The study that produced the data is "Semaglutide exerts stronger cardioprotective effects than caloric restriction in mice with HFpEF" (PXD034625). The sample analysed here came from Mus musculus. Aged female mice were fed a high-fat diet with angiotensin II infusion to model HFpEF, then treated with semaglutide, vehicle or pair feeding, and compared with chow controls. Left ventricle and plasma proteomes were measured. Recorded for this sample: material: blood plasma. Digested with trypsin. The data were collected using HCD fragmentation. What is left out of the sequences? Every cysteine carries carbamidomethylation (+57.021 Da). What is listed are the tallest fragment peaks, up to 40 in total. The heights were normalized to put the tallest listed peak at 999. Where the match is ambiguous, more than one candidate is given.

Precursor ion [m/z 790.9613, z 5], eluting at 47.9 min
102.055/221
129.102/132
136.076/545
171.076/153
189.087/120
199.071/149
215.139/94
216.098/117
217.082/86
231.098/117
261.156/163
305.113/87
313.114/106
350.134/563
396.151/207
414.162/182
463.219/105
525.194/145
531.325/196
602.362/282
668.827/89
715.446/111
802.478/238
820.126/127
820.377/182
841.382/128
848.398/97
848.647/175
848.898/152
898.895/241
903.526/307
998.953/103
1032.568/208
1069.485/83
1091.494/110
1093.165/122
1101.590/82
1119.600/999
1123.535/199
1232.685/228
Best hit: ESNTELAEDCEIKHLGQSLDCNANVYMRPWENK
Match probability: 90%
Lower-ranked matches: none in contention
Modified residues: only the fixed ones; Formula: C165H256N48O59S3; Calculated mass: 3949.7669 Da; Mass error: +0.8 ppm; Bonds covered: 10 of 32; From protein: Kininogen-1 (Kng1, O08677); Position in protein: 330-362; Order not fixed by the main ion series: E1-S2, N3-L6, E8-L15, G16-Q17, S18-L19, C21-A23, N24-V25, Y26-E31, N32-K33
Interpreted peaks: 261.156 y2 | 1123.535 y8 | 668.827 y10²⁺ | 841.382 y13²⁺ | 898.895 y14²⁺ | 998.953 y16²⁺ | 1091.494 y18²⁺ | 1069.485 y26³⁺ | 1093.165 y27³⁺ | 217.082 b2 | 129.102 y1-H2O | 199.071 b2-H2O | 313.114 b3-H2O | 414.162 b4-H2O | 102.055 a1 | 189.087 a2 | 136.076 immonium Y
Likely also present: DAYISETSIAGSVLR [z=2] - 350.134 b3 | 463.219 b4 | 531.325 y5 | 602.362 y6 | 715.446 y7 | 802.478 y8 | 903.526 y9 | 1032.568 y10 | 1119.600 y11 | 1232.685 y12